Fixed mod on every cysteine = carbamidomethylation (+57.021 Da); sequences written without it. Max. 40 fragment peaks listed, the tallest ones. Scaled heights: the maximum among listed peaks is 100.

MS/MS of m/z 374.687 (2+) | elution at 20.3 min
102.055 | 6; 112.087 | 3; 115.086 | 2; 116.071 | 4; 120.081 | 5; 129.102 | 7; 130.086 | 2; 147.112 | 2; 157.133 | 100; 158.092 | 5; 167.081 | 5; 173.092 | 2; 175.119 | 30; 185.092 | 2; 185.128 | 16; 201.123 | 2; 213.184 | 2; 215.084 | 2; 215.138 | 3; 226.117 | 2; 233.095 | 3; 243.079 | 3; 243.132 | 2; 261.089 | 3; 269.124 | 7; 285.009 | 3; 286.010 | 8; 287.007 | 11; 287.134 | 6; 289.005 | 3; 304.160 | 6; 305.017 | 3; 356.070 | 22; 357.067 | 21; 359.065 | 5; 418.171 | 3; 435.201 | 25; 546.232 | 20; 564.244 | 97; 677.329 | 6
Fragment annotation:
- y1+ +K, 147.112
- y5+, 564.244
- y6+ +L, 677.329
- b2+ +AL, 185.128
- y1-H2O+, 129.102
- y1-NH3+, 130.086
- y5-H2O+, 546.232
- a2+, 157.133
Peptide call: ALDGNMK
How sure: more likely than not
Measured neutral mass: 747.359 Da

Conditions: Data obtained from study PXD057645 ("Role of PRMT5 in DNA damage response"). Sampled organism(s): Homo sapiens. Recorded for this sample: treatment: untreated. Digestion of the proteins employed trypsin. Spectra were recorded on Orbitrap Exploris 240 using HCD fragmentation.